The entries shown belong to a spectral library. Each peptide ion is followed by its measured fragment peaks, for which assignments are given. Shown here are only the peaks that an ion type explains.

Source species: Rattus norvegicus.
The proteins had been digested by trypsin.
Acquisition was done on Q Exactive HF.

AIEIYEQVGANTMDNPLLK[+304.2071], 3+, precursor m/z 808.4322
136.076   15 <imm Y>;
157.134   30 <a_2>;
183.149   15 <PL-CO internal>;
185.128   27 <b_2>;
211.144   11 <PL internal>;
215.139   5 <IE-CO internal>;
243.134   6 <IE internal>;
293.113   7 <YE internal>;
305.215   9 <cleaved tag>;
314.171   36 <b_3>;
387.774   11 <y_4 2+>;
421.172   8 <YEQ internal>;
427.255   11 <b_4>;
451.320   100 <y_1>;
564.404   77 <y_2>;
590.318   4 <b_5>;
677.489   22 <y_3>;
719.362   5 <b_6>;
774.541   66 <y_4>;
847.420   5 <b_7>;
888.582   8 <y_5>;
946.487   8 <b_8>;
1003.507   7 <b_9>;
1003.609   8 <y_6>
Match confidence: almost certain

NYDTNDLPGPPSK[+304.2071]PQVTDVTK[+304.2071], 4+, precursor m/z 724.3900
136.076   16 <imm Y>;
155.081   16 <PG internal>;
217.082   11 <DT internal>;
226.119   31 <PQ internal>;
250.120   34 <a_2>;
261.087   6 <b_2-NH3>;
278.114   17 <b_2>;
305.214   15 <cleaved tag>;
325.187   15 <PQV internal>;
331.125   11 <DTN internal>;
393.140   8 <b_3>;
446.152   15 <DTND internal>;
451.320   53 <y_1>;
494.188   6 <b_4>;
541.261   15 <PQVTD internal>;
552.368   100 <y_2>;
599.384   8 <PSK[+304.2071]-H2O internal>;
617.394   12 <PSK[+304.2071] internal>;
651.436   31 <y_3>;
706.231   8 <b_6-NH3>;
714.447   29 <PPSK[+304.2071] internal>;
766.463   30 <y_4>;
819.316   11 <b_7-NH3>;
836.342   14 <b_7>;
842.507   6 <PSK[+304.2071]PQ internal>;
867.511   33 <y_5>;
868.520   73 <PGPPSK[+304.2071] internal>;
939.560   9 <PPSK[+304.2071]PQ internal>;
966.580   15 <y_6>;
1191.693   54 <y_8>;
1623.993   7 <y_9>;
1711.025   7 <y_10>;
1808.077   34 <y_11>;
1887.115   9 <y_12-H2O>;
1905.129   64 <y_12>;
1962.152   12 <y_13>;
2041.193   7 <y_14-H2O>;
2059.206   40 <y_14>
Match confidence: almost certain

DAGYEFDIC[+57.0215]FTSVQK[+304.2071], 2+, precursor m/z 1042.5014
120.081   10 <imm F>;
136.076   68 <imm Y>;
159.076   7 <a_2>;
187.071   16 <b_2>;
193.097   24 <GY-CO internal>;
221.092   14 <GY internal>;
244.093   37 <b_3>;
263.103   5 <FD internal>;
274.121   5 <IC[+57.0215] internal>;
292.129   7 <AGY internal>;
293.113   20 <YE internal>;
305.215   16 <cleaved tag>;
308.104   7 <C[+57.0215]F internal>;
350.135   16 <GYE internal>;
374.135   16 <EFD-H2O internal>;
379.161   27 <a_4>;
389.151   7 <DIC[+57.0215] internal>;
392.146   14 <EFD internal>;
407.155   25 <b_4>;
421.171   6 <AGYE internal>;
451.320   85 <y_1>;
536.197   26 <b_5>;
555.207   9 <YEFD internal>;
561.369   6 <y_2-H2O>;
562.350   27 <y_2-NH3>;
579.379   100 <y_2>;
678.447   43 <y_3>;
765.479   77 <y_4>;
780.284   9 <b_7-H2O>;
798.294   6 <b_7>;
866.526   31 <y_5>
Match confidence: almost certain

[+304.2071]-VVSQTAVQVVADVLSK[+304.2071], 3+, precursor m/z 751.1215
143.118   3 <AV-CO internal>;
171.113   3 <AV internal>;
171.149   3 <VV-CO internal>;
199.144   3 <VV internal>;
200.139   5 <VQ-CO internal>;
228.134   20 <VQ internal>;
286.140   7 <VAD internal>;
299.171   4 <AVQ internal>;
305.214   5 <cleaved tag>;
327.202   7 <VQV internal>;
385.208   5 <VVAD internal>;
404.283   8 <b_1>;
451.320   47 <y_1>;
503.351   15 <b_2>;
538.352   66 <y_2>;
590.383   7 <b_3>;
651.436   52 <y_3>;
700.431   7 <b_4-H2O>;
718.442   19 <b_4>;
801.478   49 <b_5-H2O>;
819.489   42 <b_5>;
865.531   21 <y_5>;
872.515   95 <b_6-H2O>;
890.526   98 <b_6>;
936.568   24 <y_6>;
989.595   100 <b_7>;
1035.636   16 <y_7>;
1099.640   5 <b_8-H2O>;
1117.653   33 <b_8>;
1134.706   5 <y_8>;
1216.722   55 <b_9>;
1315.791   7 <b_10>
Match confidence: almost certain